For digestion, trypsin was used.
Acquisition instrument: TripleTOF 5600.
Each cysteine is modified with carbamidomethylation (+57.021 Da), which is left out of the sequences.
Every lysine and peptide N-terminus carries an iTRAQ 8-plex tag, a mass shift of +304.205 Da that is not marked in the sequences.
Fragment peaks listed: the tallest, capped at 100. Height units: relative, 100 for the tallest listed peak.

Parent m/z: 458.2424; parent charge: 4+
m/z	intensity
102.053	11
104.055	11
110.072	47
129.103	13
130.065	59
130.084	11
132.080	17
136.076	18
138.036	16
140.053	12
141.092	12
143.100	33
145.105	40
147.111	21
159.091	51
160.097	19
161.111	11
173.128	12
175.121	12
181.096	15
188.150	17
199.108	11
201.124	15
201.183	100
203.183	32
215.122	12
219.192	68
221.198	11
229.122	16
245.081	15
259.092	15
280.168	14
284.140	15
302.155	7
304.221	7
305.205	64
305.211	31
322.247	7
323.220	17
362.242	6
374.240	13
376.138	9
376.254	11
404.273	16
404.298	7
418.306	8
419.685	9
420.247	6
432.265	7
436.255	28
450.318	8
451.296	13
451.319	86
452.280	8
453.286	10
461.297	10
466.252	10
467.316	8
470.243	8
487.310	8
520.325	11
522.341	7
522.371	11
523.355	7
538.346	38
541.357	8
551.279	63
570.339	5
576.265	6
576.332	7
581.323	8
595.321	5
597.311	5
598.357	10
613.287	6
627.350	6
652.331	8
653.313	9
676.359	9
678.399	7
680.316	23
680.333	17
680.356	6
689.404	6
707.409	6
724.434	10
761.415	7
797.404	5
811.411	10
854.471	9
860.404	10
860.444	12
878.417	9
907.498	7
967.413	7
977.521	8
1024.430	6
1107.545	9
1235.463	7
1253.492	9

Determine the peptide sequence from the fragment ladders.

The precursor at m/z 458.2424 with charge 4+ has a neutral mass of 1828.940 Da.

The y series is read from the C-terminus and starts from water plus a proton (19.018):
y1 451.319: +432.301 = K(+304.21)
y2 538.346: +87.027 = S
y3 724.434: +186.088 = W
Taking the last y ion from MH+ leaves 1105.51 = an open gap

b-ion series, N-terminus onward, starting at 1.007 (a proton):
b1 436.255: +435.248 = M with the terminal +304.21
b2 551.279: +115.024 = D
b3 680.316: +129.037 = E
b5 878.417: +198.101 = a mass that would fit P + T

Joining the ladders at b 878.417 and y 724.434: 228.10 = a mass that would fit D + L/I, or E + V, or M + P, or N + N

These steps get as far as MDE(198.101 Da)(228.10 Da)WSK, leaving the gaps open.

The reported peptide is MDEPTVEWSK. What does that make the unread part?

PT weighs 198.100, for the gap of 198.101.
VE weighs 228.111, for the gap of 228.10.
Peptide mass: 1828.949 Da (calculated).

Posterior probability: 99%
Fragment annotation: [(451.319, "y1 +K"), (538.346, "y2 +S"), (724.434, "y3 +W"), (436.255, "b1 +M"), (551.279, "b2 +D"), (680.316, "b3 +E"), (878.417, "b5 +PT"), (707.409, "y3-NH3"), (860.404, "b5-H2O"), (652.331, "a3"), (104.055, "imm(M)"), (159.091, "imm(W)"), (305.211, "tag ion")]